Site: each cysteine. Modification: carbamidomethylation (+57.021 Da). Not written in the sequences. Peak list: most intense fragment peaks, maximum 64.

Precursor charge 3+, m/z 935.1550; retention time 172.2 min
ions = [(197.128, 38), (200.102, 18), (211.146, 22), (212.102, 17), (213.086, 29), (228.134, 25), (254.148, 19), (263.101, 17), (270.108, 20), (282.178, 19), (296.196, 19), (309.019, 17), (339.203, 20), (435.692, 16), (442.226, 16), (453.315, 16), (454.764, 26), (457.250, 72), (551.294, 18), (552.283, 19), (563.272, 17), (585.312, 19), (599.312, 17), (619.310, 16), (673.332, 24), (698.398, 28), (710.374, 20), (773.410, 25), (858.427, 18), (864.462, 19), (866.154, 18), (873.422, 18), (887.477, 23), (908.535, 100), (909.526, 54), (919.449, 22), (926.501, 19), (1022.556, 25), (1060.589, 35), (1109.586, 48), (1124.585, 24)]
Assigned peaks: 908.535 y8 | 457.250 y4 | 1109.586 y10 | 698.398 y6 | 454.764 y8²⁺ | 228.134 a3 | 1022.556 y9 | 339.203 LQP internal | 270.108 PDG internal | 585.312 y5
ID: SAPDGYTLLFNMTALVSNPILQPNAR - 0.60; or something else - 0.40
Observed mass: 2802.443 Da

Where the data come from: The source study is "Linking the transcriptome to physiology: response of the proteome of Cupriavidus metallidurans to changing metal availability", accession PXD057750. Species: Cupriavidus metallidurans CH34. Cupriavidus metallidurans CH34 and its plasmid-free derivative AE104 were challenged with a toxic metal mix or starved of metals with EDTA and compared with untreated controls. Label-free bottom-up proteomics measured the proteome changes after 3 hours (1.5 cell duplications), in soluble and membrane fractions. Protein digestion was performed with trypsin. Fragmentation was carried out by HCD, with Orbitrap Exploris 480 as the instrument.